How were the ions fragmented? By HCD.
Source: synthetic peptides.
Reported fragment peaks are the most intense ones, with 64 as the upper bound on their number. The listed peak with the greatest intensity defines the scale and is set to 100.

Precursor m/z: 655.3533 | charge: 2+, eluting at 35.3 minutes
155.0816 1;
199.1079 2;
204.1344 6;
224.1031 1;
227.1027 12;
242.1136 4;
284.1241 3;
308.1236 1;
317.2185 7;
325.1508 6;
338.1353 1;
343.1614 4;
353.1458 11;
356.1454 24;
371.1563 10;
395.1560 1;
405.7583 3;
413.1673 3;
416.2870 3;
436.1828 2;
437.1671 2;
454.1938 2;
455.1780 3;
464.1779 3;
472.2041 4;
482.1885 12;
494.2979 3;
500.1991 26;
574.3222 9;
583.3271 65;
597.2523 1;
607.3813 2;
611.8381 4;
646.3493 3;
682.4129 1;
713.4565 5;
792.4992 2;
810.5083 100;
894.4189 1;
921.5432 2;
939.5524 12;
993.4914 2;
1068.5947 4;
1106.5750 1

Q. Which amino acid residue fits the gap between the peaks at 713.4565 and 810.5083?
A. The peaks are 97.0518 apart, matching proline (P) with residue mass 97.0528.

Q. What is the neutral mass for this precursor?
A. Subtract 1.00728 from the m/z and multiply the result by 2: 1308.692 Da.

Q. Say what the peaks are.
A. 204.1344 y2 +GK | 317.2185 y3 +L | 416.2870 y4 +V | 713.4565 y7 +PSL | 810.5083 y8 +P | 405.7583 y8^2 | 939.5524 y9 +E | 1068.5947 y10 +E | 583.3271 y11^2 +P | 611.8381 y12^2 +G | 242.1136 b3 +SGP | 371.1563 b4 +E | 500.1991 b5 +E | 597.2523 b6 +P | 894.4189 b9 +PSL | 993.4914 b10 +V | 1106.5750 b11 +L | 792.4992 y8-H2O | 921.5432 y9-H2O | 574.3222 y11-H2O^2 | 224.1031 b3-H2O | 353.1458 b4-H2O | 482.1885 b5-H2O | 343.1614 a4 | 472.2041 a5 | 646.3493 precursor-H2O^2 | 155.0816 int GP | 199.1079 int PE-CO | 227.1027 int PE | 284.1241 int GPE | 338.1353 int PEE-H2O | 356.1454 int PEE | 413.1673 int GPEE | 494.2979 int PPSLV | 607.3813 int PPSLVL

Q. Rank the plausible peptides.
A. SGPEEPPSLVLGK [very high, 99%]

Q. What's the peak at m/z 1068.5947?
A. m/z 1068.5947 is due to y10, that is, the last 10 residues (EEPPSLVLGK), charge 1+.